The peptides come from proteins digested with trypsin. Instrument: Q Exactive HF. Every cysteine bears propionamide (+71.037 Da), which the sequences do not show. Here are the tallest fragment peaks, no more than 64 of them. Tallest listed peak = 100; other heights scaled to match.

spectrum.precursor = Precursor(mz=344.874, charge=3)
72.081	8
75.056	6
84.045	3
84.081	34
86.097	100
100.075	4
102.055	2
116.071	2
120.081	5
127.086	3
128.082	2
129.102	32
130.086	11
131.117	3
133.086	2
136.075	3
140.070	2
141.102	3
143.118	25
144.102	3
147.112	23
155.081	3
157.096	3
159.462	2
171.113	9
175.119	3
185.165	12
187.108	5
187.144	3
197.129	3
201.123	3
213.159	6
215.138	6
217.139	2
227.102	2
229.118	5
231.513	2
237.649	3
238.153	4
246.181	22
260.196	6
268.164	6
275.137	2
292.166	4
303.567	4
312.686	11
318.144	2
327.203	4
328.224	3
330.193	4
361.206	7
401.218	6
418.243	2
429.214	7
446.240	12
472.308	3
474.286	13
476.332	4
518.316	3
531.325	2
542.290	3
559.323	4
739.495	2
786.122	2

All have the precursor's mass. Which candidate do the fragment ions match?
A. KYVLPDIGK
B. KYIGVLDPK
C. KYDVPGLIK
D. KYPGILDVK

The answer is D.

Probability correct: 0.99
Annotated peaks:
72.081,imm(V)
84.081,imm(K-NH3)
86.097,imm(L/I)
127.086,int PG-CO
129.102,y1-H2O
130.086,y1-NH3
136.075,imm(Y)
143.118,int GI-CO
147.112,y1
155.081,int PG
171.113,int GI
201.123,int LD-CO
229.118,int LD
237.649,y4^2+
246.181,y2
268.164,int PGI
275.137,b2-NH3
292.166,b2
318.144,int YPG
361.206,y3
418.243,a4
429.214,b4-NH3
446.240,b4
474.286,y4
531.325,a5
542.290,b5-NH3
559.323,b5